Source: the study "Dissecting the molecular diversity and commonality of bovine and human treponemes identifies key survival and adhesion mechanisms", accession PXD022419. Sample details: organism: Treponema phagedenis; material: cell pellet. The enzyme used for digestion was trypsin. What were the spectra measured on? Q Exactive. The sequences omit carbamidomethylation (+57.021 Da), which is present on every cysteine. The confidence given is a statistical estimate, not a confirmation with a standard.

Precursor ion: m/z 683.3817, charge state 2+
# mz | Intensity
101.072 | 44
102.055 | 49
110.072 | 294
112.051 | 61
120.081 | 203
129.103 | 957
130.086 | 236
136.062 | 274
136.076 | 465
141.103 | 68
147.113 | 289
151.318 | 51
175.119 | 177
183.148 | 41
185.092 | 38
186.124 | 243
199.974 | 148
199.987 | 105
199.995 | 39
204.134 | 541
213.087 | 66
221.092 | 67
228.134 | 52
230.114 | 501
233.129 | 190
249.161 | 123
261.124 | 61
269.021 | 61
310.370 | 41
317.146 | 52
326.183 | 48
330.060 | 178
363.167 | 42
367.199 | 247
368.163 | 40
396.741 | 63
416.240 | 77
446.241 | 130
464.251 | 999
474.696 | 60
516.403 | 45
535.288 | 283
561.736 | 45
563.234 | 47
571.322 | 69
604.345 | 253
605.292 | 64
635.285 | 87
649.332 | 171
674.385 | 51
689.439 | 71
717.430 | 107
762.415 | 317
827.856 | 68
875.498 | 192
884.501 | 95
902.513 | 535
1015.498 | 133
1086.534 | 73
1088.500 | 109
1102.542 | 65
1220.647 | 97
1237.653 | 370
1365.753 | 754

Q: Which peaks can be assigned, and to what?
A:
147.113: y1 +K
204.134: y2 +G
367.199: y3 +Y
464.251: y4 +P
535.288: y5 +A
649.332: y6 +N
762.415: y7 +L
875.498: y8 +L
1237.653: y12
186.124: b2 +KG
604.345: b6
717.430: b7 +L
416.240: b8^2+ +N
902.513: b9 +A
129.103: y1-18
130.086: y1-17
446.241: y4-18
326.183: b4-18
884.501: b9-18
689.439: a7
1365.753: p
221.092: internal-YG
228.134: internal-LN
233.129: internal-PY-28
261.124: internal-PY
363.167: internal-GGTF
120.081: F immonium
136.076: Y immonium

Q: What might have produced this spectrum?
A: KGGTFLLNAPYGK
ID confidence: very high, 99%
Competing matches: -